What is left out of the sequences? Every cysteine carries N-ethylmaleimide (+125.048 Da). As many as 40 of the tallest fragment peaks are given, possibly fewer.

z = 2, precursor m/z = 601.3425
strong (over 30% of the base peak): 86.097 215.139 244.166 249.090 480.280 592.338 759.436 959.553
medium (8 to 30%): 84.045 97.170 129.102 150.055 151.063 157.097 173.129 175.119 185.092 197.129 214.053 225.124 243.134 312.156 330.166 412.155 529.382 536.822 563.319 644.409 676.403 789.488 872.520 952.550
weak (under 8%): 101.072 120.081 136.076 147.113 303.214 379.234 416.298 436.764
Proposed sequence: ELSIDDIIKR
Reliability: 0.99
Elemental formula: C52H92N14O18
Calculated mass: 1200.6714 Da
Matched intensity: 62%
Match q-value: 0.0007
Source protein: Protein unc-13 homolog 4B (stac, Q9VBY8)
Position in protein: 798-807
Organism: Drosophila melanogaster
Measured neutral mass: 1200.670 Da
Marked peaks: 592.338 = prec-H2O²⁺ | 215.139 = a2 | 86.097 = imm. L/I | 959.553 = y8 | 759.436 = y6 | 480.280 = y8²⁺ | 175.119 = y1 | 243.134 = b2 | 312.156 = b3-H2O | 872.520 = y7 | 644.409 = y5 | 529.382 = y4 | 84.045 = imm. E-H2O | 536.822 = y9²⁺ | 330.166 = b3 | 225.124 = b2-H2O | 416.298 = y3 | 303.214 = y2 | 436.764 = y7²⁺
Likely co-fragmented peptide: TM(+15.99)YLLGYVPK/2 at m/z 600.82, with 147.113 = y1 | 244.166 = y2 | 249.090 = b2 | 412.155 = b3 | 563.319 = y5 | 676.403 = y6 | 789.488 = y7 | 952.550 = y8

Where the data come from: The biological material was derived from Drosophila melanogaster. The sample: strain: S2R+; material: cells; genotype: control knockdown (lacZ dsRNA). Digestion was done with trypsin. Instrument: Q Exactive Plus (fragmentation by HCD).